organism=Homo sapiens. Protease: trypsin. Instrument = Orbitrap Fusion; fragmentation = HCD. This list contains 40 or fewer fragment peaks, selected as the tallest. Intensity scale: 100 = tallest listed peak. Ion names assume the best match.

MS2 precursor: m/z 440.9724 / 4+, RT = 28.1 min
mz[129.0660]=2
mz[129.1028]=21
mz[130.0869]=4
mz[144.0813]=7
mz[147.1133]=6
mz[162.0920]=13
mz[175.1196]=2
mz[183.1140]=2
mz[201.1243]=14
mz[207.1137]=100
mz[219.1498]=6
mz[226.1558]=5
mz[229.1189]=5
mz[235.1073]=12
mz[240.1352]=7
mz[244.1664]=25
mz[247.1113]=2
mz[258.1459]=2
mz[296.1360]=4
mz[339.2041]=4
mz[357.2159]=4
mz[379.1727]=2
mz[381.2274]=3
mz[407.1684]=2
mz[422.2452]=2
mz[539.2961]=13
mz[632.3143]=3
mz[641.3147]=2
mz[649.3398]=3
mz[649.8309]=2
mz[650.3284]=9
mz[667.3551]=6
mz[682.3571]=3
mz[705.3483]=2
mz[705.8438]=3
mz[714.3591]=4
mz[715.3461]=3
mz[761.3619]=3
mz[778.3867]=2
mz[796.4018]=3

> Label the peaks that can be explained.
147.1133 [y1]; 244.1664 [y2]; 381.2274 [y3]; 539.2961 [y5]; 667.3551 [y6]; 796.4018 [y7]; 649.8309 [y11(2+)]; 714.3591 [y12(2+)]; 235.1073 [b2]; 129.1028 [y1-18]; 130.0869 [y1-17]; 226.1558 [y2-18]; 649.3398 [y6-18]; 650.3284 [y6-17]; 778.3867 [y7-18]; 641.3147 [y11-17(2+)]; 682.3571 [y12-64(2+)]; 705.3483 [y12-18(2+)]; 705.8438 [y12-17(2+)]; 207.1137 [a2]; 201.1243 [int VE-28]; 229.1189 [int VE]; 240.1352 [int EK-18]; 247.1113 [int VM(ox)]; 258.1459 [int EK]; 296.1360 [int GTH]; 339.2041 [int VEK-18]; 357.2159 [int VEK]

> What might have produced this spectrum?
SFVEKVM(ox)QEQGTHPK - 0.99